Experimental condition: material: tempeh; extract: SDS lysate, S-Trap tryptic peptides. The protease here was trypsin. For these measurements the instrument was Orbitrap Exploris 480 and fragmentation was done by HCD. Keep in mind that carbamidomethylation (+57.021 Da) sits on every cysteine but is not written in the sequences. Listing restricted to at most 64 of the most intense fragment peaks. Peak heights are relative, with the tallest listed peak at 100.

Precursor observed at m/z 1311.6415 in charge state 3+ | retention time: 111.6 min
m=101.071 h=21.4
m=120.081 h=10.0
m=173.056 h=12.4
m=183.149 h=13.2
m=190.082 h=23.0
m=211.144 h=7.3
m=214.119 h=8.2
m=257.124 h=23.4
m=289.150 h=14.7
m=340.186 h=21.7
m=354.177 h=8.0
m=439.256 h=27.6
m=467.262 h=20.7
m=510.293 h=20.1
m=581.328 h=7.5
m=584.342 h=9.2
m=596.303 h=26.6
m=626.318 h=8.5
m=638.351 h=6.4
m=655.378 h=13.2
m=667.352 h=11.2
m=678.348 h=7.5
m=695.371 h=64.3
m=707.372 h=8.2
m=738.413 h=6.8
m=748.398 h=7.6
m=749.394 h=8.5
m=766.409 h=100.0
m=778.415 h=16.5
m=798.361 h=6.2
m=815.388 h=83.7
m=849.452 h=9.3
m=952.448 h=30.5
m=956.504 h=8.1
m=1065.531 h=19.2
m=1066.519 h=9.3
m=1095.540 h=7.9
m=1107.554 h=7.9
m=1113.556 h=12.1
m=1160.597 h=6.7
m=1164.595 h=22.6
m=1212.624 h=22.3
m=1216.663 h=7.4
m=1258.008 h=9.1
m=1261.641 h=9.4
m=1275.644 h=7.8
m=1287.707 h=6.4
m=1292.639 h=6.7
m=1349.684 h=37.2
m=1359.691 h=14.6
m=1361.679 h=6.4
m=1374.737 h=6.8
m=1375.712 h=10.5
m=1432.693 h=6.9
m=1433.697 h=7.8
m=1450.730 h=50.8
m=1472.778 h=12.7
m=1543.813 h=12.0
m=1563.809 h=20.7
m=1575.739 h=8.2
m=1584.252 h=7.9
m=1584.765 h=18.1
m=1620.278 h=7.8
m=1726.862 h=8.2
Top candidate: AGQPIEVAPSYVFLASNQCSSYITGQVLHPN(deam)GGTVVNG, highly likely
Molecular formula: C173H266N46O57S
Monoisotopic mass: 3931.9051 Da
Explained intensity: 80%
Stretches of unproven order: A1-Q3, P9-Y11, S16-S21, G25-Q26, P30-V35, N37-G38
Identified fragments: 101.071 a2, 120.081 Imm-F, 173.056 y2-NH3, 183.149 int. PI-CO, 190.082 y2, 211.144 int. PI, 214.119 int. VN, 257.124 b3, 289.150 y3, 340.186 int. PIE, 354.177 b4, 439.256 int. PIEV, 467.262 b5, 510.293 int. PIEVA, 596.303 b6, 678.348 b7-NH3, 695.371 b7, 707.372 int. PSYVFL, 738.413 a8, 748.398 b8-H2O, 766.409 b8, 798.361 y9-NH3, 815.388 y9, 952.448 y10, 1065.531 y11, 1095.540 b11-H2O, 1113.556 b11, 1164.595 y12, 1212.624 b12, 1349.684 y14, 1359.691 b13, 1433.697 y15-NH3, 1450.730 y15, 1472.778 b14, 1543.813 b15, 1563.809 y16, 1575.739 y30-NH3²⁺, 1584.252 y30²⁺, 1584.765 y30²⁺ M+1, 1726.862 y17